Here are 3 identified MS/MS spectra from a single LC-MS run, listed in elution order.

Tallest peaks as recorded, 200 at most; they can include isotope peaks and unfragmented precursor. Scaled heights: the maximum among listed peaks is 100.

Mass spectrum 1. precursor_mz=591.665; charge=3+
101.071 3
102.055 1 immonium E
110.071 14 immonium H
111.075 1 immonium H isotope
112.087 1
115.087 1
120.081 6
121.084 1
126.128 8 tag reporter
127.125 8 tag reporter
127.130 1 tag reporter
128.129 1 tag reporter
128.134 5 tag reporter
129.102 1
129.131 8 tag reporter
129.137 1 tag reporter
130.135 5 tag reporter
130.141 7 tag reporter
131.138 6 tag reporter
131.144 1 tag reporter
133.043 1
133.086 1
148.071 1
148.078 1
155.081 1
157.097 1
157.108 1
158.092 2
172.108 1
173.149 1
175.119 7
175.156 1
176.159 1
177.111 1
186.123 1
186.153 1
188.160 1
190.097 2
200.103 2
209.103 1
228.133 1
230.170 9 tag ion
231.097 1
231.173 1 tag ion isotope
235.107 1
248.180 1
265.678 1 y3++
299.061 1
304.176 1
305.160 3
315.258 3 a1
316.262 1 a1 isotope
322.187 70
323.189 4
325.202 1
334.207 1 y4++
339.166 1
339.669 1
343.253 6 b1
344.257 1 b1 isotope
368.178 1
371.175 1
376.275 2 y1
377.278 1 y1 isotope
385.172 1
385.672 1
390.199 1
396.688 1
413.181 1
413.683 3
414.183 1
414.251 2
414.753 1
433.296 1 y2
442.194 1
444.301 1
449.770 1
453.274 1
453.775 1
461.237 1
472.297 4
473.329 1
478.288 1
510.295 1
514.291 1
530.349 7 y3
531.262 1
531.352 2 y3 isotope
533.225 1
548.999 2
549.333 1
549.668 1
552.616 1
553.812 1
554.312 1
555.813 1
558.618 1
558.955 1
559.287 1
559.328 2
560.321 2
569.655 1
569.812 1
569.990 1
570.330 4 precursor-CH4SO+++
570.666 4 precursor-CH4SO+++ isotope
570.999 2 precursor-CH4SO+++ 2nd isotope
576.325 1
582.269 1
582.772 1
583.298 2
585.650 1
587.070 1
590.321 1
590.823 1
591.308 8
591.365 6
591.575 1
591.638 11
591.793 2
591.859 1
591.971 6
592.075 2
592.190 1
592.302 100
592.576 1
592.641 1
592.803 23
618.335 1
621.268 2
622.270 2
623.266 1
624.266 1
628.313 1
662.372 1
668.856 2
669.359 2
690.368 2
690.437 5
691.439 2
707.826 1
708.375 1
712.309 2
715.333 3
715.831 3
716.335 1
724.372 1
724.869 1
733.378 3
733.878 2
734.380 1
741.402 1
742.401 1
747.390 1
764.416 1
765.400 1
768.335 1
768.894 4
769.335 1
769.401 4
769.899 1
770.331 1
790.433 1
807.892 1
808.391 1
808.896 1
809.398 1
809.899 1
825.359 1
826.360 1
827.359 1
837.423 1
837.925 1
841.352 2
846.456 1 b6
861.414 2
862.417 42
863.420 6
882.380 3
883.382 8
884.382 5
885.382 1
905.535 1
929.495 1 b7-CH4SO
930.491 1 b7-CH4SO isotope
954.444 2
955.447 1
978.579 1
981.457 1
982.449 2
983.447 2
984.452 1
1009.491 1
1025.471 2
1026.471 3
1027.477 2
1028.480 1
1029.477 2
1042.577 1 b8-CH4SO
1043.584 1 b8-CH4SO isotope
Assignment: [TMT6plex]-IGM[Oxidation]ELGM[Oxidation]IHPGK[TMT6plex]
Conf.: 90%

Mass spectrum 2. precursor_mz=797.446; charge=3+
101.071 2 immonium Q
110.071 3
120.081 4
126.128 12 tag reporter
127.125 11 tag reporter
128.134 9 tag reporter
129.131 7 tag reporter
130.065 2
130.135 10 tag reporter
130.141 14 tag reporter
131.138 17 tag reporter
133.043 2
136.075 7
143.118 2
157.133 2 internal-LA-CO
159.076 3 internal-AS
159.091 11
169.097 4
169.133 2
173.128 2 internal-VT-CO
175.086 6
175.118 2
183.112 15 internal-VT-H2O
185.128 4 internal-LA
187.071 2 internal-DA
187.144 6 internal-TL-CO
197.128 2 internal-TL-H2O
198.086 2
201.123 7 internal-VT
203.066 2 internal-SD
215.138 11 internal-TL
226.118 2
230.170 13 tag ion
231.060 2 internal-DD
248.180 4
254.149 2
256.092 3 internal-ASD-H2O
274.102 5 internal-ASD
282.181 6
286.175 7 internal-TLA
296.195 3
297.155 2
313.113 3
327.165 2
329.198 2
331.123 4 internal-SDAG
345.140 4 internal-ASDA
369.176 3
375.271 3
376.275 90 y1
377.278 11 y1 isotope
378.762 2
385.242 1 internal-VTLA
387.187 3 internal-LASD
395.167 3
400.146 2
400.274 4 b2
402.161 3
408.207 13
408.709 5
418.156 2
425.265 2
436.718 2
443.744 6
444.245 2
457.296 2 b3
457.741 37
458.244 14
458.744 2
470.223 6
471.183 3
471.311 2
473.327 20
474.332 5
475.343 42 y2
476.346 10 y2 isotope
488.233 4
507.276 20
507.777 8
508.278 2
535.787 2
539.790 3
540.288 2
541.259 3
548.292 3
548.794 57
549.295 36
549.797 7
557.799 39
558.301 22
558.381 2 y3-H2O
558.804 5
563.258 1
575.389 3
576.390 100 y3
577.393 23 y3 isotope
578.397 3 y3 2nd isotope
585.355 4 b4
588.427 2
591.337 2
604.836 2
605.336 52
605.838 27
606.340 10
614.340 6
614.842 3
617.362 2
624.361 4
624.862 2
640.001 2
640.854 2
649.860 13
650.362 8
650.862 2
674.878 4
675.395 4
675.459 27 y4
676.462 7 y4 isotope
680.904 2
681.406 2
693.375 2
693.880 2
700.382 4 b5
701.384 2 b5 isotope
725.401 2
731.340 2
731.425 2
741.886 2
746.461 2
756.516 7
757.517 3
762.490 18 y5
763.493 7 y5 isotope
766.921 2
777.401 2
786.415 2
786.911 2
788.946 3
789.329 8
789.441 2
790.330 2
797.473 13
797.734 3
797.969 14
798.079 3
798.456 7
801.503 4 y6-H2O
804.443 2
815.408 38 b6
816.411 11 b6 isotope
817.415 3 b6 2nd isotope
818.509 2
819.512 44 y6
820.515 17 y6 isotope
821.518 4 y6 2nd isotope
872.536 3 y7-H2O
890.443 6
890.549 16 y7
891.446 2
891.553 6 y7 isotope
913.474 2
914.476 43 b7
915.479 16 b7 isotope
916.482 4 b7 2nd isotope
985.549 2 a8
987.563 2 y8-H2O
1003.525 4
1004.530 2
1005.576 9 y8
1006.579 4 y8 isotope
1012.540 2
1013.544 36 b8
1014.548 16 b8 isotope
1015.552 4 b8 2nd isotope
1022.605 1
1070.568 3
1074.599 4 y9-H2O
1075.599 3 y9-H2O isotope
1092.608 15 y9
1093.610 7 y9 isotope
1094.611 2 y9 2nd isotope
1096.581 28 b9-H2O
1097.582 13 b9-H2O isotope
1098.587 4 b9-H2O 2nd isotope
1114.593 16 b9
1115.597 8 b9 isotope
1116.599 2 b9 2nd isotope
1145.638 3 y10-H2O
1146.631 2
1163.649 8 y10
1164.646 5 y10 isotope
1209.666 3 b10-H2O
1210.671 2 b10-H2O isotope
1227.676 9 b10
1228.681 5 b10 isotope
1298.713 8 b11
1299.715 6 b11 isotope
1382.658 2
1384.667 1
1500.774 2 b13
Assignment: [TMT6plex]-GLGQDDVVTLASDAGSVTVK[TMT6plex]
Conf.: 99%

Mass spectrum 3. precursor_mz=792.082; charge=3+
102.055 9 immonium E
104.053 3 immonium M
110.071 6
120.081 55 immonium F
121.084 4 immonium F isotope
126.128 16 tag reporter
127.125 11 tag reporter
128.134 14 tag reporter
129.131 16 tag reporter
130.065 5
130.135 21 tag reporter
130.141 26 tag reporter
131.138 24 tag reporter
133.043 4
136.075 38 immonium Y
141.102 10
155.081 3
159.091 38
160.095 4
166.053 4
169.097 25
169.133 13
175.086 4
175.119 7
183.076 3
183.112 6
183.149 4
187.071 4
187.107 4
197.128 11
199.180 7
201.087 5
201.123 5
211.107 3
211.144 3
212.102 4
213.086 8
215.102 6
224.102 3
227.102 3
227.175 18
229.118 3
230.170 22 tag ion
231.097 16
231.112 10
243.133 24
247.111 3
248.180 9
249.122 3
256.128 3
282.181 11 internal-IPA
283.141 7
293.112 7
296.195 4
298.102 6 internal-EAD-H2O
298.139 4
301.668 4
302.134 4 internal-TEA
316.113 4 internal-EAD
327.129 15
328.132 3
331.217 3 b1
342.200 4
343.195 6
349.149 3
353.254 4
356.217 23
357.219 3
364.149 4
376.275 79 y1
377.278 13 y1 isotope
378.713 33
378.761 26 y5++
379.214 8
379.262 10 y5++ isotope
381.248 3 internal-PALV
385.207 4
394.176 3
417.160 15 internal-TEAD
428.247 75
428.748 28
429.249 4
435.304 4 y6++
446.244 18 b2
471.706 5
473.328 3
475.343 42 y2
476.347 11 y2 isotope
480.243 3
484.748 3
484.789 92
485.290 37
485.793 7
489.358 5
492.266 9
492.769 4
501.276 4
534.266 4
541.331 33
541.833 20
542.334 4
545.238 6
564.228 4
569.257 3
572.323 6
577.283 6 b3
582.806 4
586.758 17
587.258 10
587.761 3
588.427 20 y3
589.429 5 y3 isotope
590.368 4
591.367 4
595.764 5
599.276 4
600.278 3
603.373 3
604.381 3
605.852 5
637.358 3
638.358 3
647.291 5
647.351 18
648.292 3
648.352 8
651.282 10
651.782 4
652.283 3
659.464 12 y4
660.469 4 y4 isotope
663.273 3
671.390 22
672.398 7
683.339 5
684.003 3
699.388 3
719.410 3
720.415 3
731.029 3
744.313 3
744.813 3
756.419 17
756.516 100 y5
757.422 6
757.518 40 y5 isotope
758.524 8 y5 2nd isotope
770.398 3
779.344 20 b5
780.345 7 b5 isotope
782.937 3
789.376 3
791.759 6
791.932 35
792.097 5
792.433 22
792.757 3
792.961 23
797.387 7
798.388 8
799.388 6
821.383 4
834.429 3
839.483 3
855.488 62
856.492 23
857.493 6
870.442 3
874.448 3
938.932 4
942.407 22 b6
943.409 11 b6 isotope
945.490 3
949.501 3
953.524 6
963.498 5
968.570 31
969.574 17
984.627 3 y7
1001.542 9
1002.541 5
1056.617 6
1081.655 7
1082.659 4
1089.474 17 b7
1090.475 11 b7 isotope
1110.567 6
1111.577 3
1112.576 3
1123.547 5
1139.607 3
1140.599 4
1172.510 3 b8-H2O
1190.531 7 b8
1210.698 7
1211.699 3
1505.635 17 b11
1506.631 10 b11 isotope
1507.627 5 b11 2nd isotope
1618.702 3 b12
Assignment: [TMT6plex]-TDMSDYFTEADIPALVK[TMT6plex]
Conf.: 99%

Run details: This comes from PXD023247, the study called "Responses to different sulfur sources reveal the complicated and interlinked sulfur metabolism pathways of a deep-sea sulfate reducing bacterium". Species: Oceanidesulfovibrio marinus. Conditions of this sample: run type: fraction series; strain: CS1; material: cells. Cleaved with trypsin. Instrument: Q Exactive Plus, HCD.